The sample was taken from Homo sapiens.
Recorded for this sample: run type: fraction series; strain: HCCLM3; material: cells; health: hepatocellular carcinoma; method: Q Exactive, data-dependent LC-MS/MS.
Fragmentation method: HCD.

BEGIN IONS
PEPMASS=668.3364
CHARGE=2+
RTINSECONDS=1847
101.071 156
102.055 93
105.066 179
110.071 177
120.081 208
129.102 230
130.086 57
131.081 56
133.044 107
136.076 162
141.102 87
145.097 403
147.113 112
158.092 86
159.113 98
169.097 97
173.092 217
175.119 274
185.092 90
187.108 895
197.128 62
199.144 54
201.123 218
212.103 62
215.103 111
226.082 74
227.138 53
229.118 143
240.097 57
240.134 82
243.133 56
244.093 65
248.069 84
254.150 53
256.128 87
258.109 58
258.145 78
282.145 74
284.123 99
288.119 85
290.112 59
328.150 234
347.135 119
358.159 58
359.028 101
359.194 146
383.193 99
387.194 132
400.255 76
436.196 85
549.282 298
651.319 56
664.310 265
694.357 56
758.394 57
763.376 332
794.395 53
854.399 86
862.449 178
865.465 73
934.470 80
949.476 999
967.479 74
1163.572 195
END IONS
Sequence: TAN[Deamidated]VSVVDLTC[Carbamidomethyl]R (90%)
PTMs: deamidation on N3 and carbamidomethylation on C11 | Theoretical neutral mass: 1334.6500 Da | Error: +6.2 ppm | Bond coverage: 9 of 11 | Species: Homo sapiens | Neutral mass: 1334.658 Da
Peaks accounted for: {"y1 +R": 175.12, "y3 +TC[Carbamidomethyl]": 436.20, "y4 +L": 549.28, "y5 +D": 664.31, "y6 +V": 763.38, "y7 +V": 862.45, "y8 +S": 949.48, "y10 +N[Deamidated]V": 1163.57, "b2 +TA": 173.09, "b3 +N[Deamidated]": 288.12, "y1-NH3": 158.09, "a2": 145.10, "immonium C(cam)": 133.04}